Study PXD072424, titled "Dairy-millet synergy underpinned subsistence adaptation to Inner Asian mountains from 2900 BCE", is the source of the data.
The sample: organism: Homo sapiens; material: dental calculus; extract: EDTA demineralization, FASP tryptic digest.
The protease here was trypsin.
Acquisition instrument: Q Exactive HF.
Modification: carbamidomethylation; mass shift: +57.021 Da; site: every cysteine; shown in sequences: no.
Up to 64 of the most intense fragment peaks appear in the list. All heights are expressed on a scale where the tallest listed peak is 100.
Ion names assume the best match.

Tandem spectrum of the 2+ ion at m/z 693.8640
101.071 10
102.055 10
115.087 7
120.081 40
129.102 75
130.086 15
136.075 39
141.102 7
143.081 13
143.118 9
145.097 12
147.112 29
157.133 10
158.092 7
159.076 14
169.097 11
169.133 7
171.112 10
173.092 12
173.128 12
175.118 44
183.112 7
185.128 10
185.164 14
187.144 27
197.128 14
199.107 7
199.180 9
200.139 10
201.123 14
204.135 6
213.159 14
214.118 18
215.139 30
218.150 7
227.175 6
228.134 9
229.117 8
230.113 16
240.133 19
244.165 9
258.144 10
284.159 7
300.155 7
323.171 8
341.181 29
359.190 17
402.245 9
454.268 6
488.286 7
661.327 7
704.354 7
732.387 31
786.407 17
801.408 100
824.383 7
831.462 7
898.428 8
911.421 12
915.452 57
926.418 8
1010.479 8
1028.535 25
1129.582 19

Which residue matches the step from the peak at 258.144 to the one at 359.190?
gap=101.046; residue=threonine (T); residue mass=101.048

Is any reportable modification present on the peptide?
No, nothing to report.

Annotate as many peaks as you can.
801.408 → y7
915.452 → y8
175.118 → y1
341.181 → b4-H2O
1028.535 → y9
240.133 → b3-H2O
1129.582 → y10
359.190 → b4
159.076 → b2
258.144 → b3
102.055 → Imm-E
898.428 → y8-NH3
1010.479 → b10-H2O
704.354 → y6
488.286 → y4
158.092 → y1-NH3
454.268 → b5-H2O

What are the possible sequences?
GTVTLNPSEEALR - 0.99

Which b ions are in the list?
b2, b3 and b4.

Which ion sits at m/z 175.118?
m/z 175.118 is labelled y1, which refers to the last residue (R), charge 1+.

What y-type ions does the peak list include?
y1, y4, y6, y7, y8, y9 and y10.